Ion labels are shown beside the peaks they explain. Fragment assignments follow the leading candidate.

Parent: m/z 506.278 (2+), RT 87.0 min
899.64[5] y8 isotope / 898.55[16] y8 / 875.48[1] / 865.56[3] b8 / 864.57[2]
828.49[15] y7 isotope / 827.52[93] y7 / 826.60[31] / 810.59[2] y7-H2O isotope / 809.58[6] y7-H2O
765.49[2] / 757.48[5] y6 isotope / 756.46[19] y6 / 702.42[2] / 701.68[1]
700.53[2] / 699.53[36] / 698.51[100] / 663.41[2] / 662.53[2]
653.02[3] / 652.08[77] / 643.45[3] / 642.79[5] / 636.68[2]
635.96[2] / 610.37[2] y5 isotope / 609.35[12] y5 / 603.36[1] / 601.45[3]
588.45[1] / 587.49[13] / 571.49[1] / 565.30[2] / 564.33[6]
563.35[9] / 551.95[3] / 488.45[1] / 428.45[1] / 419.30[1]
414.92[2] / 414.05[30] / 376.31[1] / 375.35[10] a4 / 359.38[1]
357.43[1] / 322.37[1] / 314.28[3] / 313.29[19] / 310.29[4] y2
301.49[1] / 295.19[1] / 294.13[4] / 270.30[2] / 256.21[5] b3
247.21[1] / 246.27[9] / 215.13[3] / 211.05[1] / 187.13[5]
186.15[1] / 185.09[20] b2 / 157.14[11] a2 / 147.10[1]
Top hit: IAAFEAVYK
Est. probability: 99%
Mods: none
Molecular formula: C49H74N10O13
Theoretical neutral mass: 1010.5437 Da
Explained intensity: 36%
Bond coverage: 6 of 8
Protein: Methyl-accepting chemotaxis protein (mcpA, Q6URH8)
Precursor neutral mass: 1010.541 Da

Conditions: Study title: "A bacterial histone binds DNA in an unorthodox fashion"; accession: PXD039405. Conditions of this sample: organism: Bdellovibrio bacteriovorus; material: cells; extract: sucrose gradient top fraction (soluble cytosolic proteins); method: LTQ Orbitrap Velos, CID, 120 min stepped gradient. Digestion protease: trypsin. The experiment used CID for fragmentation. The fragment scans are low resolution (about ±0.5 m/z).